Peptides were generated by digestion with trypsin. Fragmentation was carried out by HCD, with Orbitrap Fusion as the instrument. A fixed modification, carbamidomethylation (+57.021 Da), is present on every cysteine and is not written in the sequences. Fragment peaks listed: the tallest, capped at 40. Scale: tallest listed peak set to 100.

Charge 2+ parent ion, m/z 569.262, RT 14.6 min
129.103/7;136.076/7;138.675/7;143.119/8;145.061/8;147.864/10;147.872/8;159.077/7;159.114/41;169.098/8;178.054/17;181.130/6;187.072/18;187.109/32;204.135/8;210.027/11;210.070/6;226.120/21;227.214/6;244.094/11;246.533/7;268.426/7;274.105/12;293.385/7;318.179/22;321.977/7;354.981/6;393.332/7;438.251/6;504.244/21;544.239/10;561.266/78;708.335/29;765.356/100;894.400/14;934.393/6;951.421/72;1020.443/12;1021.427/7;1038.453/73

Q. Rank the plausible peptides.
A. {"VSGEGFGGENGK": "99%"}

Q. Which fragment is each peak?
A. y8 (765.356), y6 (561.266), y11 (1038.453), y10 (951.421), a2 (159.114), b2 (187.109), y7 (708.335), y3 (318.179), y5 (504.244), b3-H2O (226.120), GE internal (187.072), y9 (894.400), SGE internal (274.105), y11-H2O (1020.443), EN internal (244.094), y6-NH3 (544.239), SG internal (145.061), y2 (204.135), b2-H2O (169.098), GE-CO internal (159.077), y11-NH3 (1021.427), y1-H2O (129.103), b10 (934.393)

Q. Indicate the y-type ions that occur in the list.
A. y2, y3, y5, y6, y7, y8, y9, y10 and y11.

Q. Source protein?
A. Uridylate kinase (pyrH, Q1Q2J3, Kuenenia stuttgartiensis), residues 22 to 33.

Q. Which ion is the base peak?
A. m/z 765.356 is due to y8, that is, the last 8 residues (GFGGENGK), charge 1+.